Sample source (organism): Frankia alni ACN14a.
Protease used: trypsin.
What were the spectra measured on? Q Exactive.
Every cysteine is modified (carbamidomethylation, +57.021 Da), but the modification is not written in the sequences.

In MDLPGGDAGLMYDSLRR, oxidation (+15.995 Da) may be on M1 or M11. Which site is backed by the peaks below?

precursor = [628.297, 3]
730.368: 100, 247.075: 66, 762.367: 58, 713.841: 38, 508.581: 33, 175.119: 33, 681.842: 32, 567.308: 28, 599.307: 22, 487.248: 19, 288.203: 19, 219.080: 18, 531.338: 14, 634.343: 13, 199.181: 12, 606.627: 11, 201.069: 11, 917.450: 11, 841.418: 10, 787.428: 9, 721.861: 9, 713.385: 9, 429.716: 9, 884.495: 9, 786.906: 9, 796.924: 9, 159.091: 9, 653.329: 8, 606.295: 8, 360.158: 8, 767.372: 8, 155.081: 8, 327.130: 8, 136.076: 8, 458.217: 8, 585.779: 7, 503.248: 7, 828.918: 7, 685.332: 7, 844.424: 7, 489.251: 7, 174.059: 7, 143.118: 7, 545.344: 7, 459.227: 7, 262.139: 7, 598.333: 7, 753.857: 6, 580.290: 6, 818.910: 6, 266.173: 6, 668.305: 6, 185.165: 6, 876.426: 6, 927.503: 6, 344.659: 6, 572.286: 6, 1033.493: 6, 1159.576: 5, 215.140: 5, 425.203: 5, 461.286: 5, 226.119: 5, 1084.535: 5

MDLPGGDAGLM[Oxidation]YDSLRR, with M11 as the site. The evidence from b2 at 247.075, y13^2 at 713.841 and y14^2 at 762.367 fits M11 and not M1.

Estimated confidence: very strong, 99%
Peaks accounted for: y1 = 175.119, y4 = 531.338, y4^2 = 266.173, y10^2 = 599.307, y12^2 = 685.332, y13^2 = 713.841, y14^2 = 762.367, y14^3 = 508.581, y15^2 = 818.910, y16^2 = 876.426, b2 = 247.075, b3 = 360.158, y10-CH4SO^2 = 567.308, y12-CH4SO^2 = 653.329, y13-CH4SO^2 = 681.842, y14-CH4SO^2 = 730.368, y14-NH3^2 = 753.857, y15-CH4SO^2 = 786.906, y16-CH4SO^2 = 844.424, a2 = 219.080, internal PGGD = 327.130, imm(Y) = 136.076